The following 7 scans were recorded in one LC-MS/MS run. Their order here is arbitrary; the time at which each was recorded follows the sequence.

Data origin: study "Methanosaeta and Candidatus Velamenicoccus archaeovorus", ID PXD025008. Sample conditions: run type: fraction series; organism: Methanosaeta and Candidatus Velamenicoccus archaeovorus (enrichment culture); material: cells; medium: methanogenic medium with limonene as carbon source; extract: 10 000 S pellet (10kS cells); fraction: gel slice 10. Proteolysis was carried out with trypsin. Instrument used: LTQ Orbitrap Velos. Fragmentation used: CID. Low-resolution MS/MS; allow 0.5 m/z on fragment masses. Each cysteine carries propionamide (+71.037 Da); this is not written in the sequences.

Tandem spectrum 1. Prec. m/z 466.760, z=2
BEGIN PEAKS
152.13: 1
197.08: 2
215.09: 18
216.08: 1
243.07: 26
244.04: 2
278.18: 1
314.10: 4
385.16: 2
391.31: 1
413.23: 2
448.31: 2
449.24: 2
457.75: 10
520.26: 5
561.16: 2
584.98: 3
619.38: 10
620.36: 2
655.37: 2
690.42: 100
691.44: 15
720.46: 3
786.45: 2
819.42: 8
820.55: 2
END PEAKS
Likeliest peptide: LEAVELMK, confident
Fragment matches:
m/z 278.18: y2
m/z 391.31: y3
m/z 520.26: y4
m/z 619.38: y5
m/z 690.42: y6
m/z 819.42: y7
m/z 243.07: b2
m/z 314.10: b3
m/z 413.23: b4
m/z 655.37: b6
m/z 786.45: b7
m/z 215.09: a2
m/z 385.16: a4
m/z 457.75: parent-H2O^2
m/z 620.36: y5 isotope
m/z 691.44: y6 isotope
m/z 820.55: y7 isotope
Eluted at 40.0 min

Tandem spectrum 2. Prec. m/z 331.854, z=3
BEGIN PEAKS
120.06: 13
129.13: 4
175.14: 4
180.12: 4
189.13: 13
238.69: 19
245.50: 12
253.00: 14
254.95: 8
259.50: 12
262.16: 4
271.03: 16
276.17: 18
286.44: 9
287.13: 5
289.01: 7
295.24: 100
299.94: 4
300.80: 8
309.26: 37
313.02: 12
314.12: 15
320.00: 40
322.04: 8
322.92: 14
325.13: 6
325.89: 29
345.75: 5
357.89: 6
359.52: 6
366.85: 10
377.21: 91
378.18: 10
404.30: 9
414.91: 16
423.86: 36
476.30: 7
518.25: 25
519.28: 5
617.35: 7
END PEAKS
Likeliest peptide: FNKGAVTTR, confident
Fragment matches:
m/z 175.14: y1
m/z 276.17: y2
m/z 377.21: y3
m/z 189.13: y3^2
m/z 476.30: y4
m/z 238.69: y4^2
m/z 366.85: y7^2
m/z 423.86: y8^2
m/z 262.16: b2
m/z 518.25: b5
m/z 259.50: b5^2
m/z 617.35: b6
m/z 309.26: b6^2
m/z 414.91: y8-H2O^2
m/z 325.89: parent-H2O^3
m/z 120.06: F immonium
m/z 378.18: y3 isotope
m/z 519.28: b5 isotope
Eluted at 10.5 min

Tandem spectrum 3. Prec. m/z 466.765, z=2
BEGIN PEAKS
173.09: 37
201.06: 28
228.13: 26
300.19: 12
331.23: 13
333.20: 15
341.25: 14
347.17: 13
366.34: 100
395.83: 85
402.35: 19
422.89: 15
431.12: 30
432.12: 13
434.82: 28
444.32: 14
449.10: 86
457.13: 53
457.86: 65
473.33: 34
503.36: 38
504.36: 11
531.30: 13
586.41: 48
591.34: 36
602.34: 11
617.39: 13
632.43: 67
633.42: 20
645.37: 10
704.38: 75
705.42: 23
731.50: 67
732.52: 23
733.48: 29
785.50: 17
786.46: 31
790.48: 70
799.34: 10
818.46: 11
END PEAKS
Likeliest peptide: AAGM[Oxidation]IAAALK, confident
Fragment matches:
m/z 331.23: y3
m/z 402.35: y4
m/z 473.33: y5
m/z 586.41: y6
m/z 733.48: y7
m/z 790.48: y8
m/z 395.83: y8^2
m/z 347.17: b4
m/z 531.30: b6
m/z 602.34: b7
m/z 786.46: b9
m/z 645.37: a8
m/z 457.86: parent-H2O^2
Eluted at 24.2 min

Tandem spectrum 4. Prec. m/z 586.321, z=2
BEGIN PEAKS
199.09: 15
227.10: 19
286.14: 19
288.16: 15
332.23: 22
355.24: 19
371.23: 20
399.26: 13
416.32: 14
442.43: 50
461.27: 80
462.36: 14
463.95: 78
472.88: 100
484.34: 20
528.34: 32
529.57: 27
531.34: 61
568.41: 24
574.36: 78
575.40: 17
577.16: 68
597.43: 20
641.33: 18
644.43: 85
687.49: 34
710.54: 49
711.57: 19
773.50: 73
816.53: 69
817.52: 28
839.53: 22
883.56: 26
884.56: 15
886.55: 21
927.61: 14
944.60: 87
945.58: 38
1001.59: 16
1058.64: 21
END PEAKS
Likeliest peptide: IGDLELDQLR, confident
Fragment matches:
m/z 288.16: y2
m/z 416.32: y3
m/z 531.34: y4
m/z 644.43: y5
m/z 773.50: y6
m/z 886.55: y7
m/z 1001.59: y8
m/z 1058.64: y9
m/z 286.14: b3
m/z 399.26: b4
m/z 528.34: b5
m/z 641.33: b6
m/z 371.23: a4
m/z 577.16: parent-H2O^2
Eluted at 51.0 min

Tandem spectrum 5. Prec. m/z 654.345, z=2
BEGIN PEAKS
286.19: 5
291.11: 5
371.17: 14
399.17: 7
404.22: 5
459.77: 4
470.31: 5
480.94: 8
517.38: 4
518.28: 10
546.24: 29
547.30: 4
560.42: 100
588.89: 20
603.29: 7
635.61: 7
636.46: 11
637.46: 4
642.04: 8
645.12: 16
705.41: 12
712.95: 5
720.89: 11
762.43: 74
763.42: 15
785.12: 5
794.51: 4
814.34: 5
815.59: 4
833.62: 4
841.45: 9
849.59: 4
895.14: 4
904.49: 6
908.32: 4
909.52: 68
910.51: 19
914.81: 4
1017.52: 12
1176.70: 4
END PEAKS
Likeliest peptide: MGPIFGGMLLSGK, confident
Fragment matches:
m/z 291.11: y3
m/z 404.22: y4
m/z 517.38: y5
m/z 705.41: y7
m/z 762.43: y8
m/z 909.52: y9
m/z 560.42: y11^2
m/z 1176.70: y12
m/z 588.89: y12^2
m/z 286.19: b3
m/z 399.17: b4
m/z 546.24: b5
m/z 603.29: b6
m/z 904.49: b9
m/z 1017.52: b10
m/z 371.17: a4
m/z 518.28: a5
m/z 645.12: parent-H2O^2
m/z 547.30: b5 isotope
m/z 763.42: y8 isotope
m/z 910.51: y9 isotope
Eluted at 66.0 min

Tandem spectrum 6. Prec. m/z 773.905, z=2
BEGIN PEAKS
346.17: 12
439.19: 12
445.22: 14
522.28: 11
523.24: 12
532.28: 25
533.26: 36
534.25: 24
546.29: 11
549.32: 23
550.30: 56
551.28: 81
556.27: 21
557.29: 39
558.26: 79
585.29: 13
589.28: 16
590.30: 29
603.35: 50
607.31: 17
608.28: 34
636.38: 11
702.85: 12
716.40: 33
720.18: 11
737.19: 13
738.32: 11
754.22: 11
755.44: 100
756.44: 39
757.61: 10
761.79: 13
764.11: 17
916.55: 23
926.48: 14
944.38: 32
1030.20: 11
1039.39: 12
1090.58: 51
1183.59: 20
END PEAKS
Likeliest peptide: AAQSVCSILGTVGNR, confident
Fragment matches:
m/z 346.17: y3
m/z 445.22: y4
m/z 546.29: y5
m/z 603.35: y6
m/z 716.40: y7
m/z 916.55: y9
m/z 1090.58: y10
m/z 702.85: y13^2
m/z 944.38: b9
m/z 585.29: y6-H2O
m/z 439.19: b5-H2O
m/z 926.48: b9-H2O
m/z 1183.59: b12-H2O
Eluted at 48.4 min

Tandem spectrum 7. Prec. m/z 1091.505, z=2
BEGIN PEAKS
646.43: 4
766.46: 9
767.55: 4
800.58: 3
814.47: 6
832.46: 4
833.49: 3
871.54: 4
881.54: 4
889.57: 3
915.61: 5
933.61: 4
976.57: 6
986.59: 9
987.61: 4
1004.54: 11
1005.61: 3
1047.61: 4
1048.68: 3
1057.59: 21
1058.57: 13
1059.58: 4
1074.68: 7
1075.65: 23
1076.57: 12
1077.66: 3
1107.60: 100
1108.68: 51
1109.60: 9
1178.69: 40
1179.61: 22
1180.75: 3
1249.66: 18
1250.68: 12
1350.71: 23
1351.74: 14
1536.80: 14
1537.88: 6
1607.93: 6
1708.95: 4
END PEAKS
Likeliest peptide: VMGWTAWTAAPEDSQFQTR, confident
Fragment matches:
m/z 766.46: y6
m/z 881.54: y7
m/z 1107.60: y9
m/z 1178.69: y10
m/z 1249.66: y11
m/z 1350.71: y12
m/z 1536.80: y13
m/z 1607.93: y14
m/z 1708.95: y15
m/z 646.43: b6
m/z 832.46: b7
m/z 933.61: b8
m/z 1004.54: b9
m/z 1075.65: b10
m/z 814.47: b7-H2O
m/z 915.61: b8-H2O
m/z 986.59: b9-H2O
m/z 1057.59: b10-H2O
m/z 1047.61: a10
m/z 767.55: y6 isotope
m/z 987.61: b9-H2O isotope
m/z 1005.61: b9 isotope
m/z 1058.57: b10-H2O isotope
m/z 1076.57: b10 isotope
m/z 1108.68: y9 isotope
m/z 1179.61: y10 isotope
m/z 1250.68: y11 isotope
m/z 1351.74: y12 isotope
m/z 1537.88: y13 isotope
Eluted at 63.6 min